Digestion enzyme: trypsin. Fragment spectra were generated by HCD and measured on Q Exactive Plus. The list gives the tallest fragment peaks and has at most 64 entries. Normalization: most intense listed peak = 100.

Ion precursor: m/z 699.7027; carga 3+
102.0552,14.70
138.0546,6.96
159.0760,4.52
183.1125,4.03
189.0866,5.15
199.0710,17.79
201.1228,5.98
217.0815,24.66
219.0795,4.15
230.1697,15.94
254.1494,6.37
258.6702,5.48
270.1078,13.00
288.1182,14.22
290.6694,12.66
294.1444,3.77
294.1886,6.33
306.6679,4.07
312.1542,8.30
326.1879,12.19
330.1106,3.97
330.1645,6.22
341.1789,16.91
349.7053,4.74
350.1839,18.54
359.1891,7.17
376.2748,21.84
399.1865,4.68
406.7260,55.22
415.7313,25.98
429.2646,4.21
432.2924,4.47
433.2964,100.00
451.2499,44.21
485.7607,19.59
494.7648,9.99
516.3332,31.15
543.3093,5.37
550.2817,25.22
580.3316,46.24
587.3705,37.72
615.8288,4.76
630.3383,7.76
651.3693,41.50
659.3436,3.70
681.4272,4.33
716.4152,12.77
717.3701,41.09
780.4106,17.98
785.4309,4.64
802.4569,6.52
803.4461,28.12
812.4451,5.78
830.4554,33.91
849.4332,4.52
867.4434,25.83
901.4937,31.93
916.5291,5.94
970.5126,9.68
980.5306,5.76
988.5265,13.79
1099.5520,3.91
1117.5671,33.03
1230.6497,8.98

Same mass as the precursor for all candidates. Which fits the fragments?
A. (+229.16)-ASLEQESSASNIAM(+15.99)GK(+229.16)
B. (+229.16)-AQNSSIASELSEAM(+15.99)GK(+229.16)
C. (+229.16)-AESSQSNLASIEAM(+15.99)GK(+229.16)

B = (+229.16)-AQNSSIASELSEAM(+15.99)GK(+229.16).

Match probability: 99%
Explained peaks: 376.2748: y1, 433.2964: y2, 580.3316: y3, 290.6694: y3(2+), 651.3693: y4, 326.1879: y4(2+), 780.4106: y5, 867.4434: y6, 980.5306: y7, 429.2646: b2, 543.3093: b3, 630.3383: b4, 717.3701: b5, 830.4554: b6, 901.4937: b7, 988.5265: b8, 1117.5671: b9, 1230.6497: b10, 516.3332: y3-64, 258.6702: y3-64(2+), 587.3705: y4-64, 294.1886: y4-64(2+), 716.4152: y5-64, 803.4461: y6-64, 849.4332: y6-18, 916.5291: y7-64, 812.4451: b6-18, 970.5126: b8-18, 1099.5520: b9-18, 802.4569: a6, 159.0760: int. AS, 183.1125: int. SI-18, 189.0866: int. SE-28, 199.0710: int. SE-18, 201.1228: int. SI, 217.0815: int. SE, 219.0795: int. AM(+15.99), 270.1078: int. ASE-18, 288.1182: int. ASE, 312.1542: int. SEL-18, 330.1645: int. SEL, 359.1891: int. SSIA, 102.0552: Imm-E, 230.1697: tag ion